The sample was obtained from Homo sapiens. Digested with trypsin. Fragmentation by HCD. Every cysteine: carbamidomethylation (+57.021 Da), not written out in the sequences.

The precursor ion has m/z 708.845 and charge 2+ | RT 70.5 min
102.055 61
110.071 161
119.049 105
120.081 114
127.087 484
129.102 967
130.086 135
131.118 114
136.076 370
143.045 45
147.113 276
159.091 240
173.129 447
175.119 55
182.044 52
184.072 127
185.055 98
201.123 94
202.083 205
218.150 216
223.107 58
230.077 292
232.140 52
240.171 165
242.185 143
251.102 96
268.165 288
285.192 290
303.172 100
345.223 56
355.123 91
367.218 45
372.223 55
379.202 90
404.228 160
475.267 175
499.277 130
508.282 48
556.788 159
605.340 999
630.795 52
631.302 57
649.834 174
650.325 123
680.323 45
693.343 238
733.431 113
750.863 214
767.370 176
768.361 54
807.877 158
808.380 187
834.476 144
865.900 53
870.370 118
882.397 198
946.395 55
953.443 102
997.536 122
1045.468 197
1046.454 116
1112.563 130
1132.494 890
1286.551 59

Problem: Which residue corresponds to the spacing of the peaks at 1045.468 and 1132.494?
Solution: The separation is 87.026, consistent with serine (S) at residue mass 87.032.

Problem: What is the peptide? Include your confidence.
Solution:
1) (+43.01)-IKSYDYEAWAK, 0.99

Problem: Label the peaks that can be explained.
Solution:
mz,ion
102.055,immonium E
129.102,a1
130.086,y1-NH3
136.076,immonium Y
147.113,y1
159.091,immonium W
201.123,y2-NH3
218.150,y2
223.107,internal-SY-CO
251.102,internal-SY
268.165,b2-NH3
285.192,b2
372.223,b3
404.228,y3
475.267,y4
630.795,y10 2+
631.302,y10 2+ iso1
767.370,y6
882.397,y7
1045.468,y8
1132.494,y9

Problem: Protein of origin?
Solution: RNA polymerase II-associated protein 3 (RPAP3, Q9H6T3), residues 85 to 95.

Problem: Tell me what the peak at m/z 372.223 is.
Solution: The ion observed at m/z 372.223 is b3. It represents the first 3 residues (IKS), charge 1+.

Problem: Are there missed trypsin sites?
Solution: Yes: after K2 (1 in all).

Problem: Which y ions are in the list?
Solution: y1, y2, y3, y4, y6, y7, y8, y9 and y10.